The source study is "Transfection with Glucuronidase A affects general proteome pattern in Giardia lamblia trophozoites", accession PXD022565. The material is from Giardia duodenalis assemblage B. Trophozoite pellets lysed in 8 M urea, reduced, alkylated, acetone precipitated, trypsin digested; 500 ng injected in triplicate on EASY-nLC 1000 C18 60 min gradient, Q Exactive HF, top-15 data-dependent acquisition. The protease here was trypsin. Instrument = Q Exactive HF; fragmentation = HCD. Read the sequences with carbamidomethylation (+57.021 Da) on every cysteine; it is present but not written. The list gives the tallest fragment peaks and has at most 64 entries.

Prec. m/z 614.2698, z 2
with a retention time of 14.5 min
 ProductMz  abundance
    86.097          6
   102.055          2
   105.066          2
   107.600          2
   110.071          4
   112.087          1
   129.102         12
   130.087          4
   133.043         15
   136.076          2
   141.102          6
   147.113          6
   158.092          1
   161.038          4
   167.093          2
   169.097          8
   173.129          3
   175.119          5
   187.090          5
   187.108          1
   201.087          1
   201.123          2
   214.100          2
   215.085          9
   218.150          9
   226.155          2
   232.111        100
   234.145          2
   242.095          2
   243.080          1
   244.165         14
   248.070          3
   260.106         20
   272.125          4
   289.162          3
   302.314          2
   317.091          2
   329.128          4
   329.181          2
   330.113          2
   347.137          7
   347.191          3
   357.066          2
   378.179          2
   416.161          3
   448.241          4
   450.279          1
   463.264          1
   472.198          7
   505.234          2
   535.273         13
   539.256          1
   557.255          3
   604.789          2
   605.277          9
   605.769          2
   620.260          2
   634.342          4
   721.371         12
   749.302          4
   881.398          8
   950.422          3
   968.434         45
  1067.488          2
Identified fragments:
y1	147.113
y2	218.150
y3	347.191
y4	448.241
y5	535.273
y6	634.342
y7	721.371
y8	881.398
y9	968.434
b2	260.106
b3	347.137
y1-H2O	129.102
y1-NH3	130.087
y2-NH3	201.123
y3-H2O	329.181
y9-H2O	950.422
b2-H2O	242.095
b3-H2O	329.128
a1	133.043
a2	232.111
internal-VS-H2O	169.097
internal-VS	187.108
internal-EA	201.087
internal-SC	248.070
immonium E	102.055
Candidate: CVSCSVSTEAK (almost certain, 99%)
Modifications: only the fixed ones; Formula: C47H82N14O20S2; Monoisotopic mass: 1226.5271 Da; Explained intensity: 69%; Backbone bonds with an ion: 9 of 10; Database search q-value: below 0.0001; Order not shown by the fragments: C1-V2